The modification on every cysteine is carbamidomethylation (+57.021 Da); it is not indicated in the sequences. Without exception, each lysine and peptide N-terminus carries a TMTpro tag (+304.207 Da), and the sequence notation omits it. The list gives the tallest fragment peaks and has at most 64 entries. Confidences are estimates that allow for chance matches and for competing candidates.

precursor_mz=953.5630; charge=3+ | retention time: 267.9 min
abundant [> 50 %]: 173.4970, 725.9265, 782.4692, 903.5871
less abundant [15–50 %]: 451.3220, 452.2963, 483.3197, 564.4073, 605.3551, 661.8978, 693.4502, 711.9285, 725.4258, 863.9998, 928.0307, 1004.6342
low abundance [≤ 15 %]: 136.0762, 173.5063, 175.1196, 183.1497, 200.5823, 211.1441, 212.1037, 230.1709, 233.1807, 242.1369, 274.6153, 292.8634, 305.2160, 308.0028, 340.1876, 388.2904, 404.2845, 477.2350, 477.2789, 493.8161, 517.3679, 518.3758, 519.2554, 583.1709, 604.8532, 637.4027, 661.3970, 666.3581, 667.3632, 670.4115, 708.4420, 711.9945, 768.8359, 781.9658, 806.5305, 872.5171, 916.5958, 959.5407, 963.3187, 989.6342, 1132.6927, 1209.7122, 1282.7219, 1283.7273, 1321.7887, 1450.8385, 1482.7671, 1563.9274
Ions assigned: 451.32 = y1, 564.41 = y2, 693.45 = y3, 806.53 = y4, 903.59 = y5, 452.30 = y5²⁺, 1004.63 = y6, 1132.69 = y7, 483.32 = b3²⁺, 1209.71 = b5, 605.36 = b5²⁺, 661.90 = b6²⁺, 1450.84 = b7, 725.93 = b7²⁺, 1563.93 = b8, 782.47 = b8²⁺, 864.00 = b9²⁺, 928.03 = b10²⁺, 493.82 = y6-H2O²⁺, 183.15 = int PL-CO, 211.14 = int PL, 340.19 = int PLE, 136.08 = immonium Y, 305.22 = tag ion
Candidates, best first:
1. KLDEDLQLYQTPLELK - almost certain
Modified residues: only the fixed ones; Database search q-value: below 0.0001; Measured neutral mass: 2857.667 Da

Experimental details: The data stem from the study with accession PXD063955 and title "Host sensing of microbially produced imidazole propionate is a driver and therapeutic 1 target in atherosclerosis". The sample was obtained from Mus musculus. For digestion, trypsin was used. Run on Orbitrap Fusion, fragmented with HCD.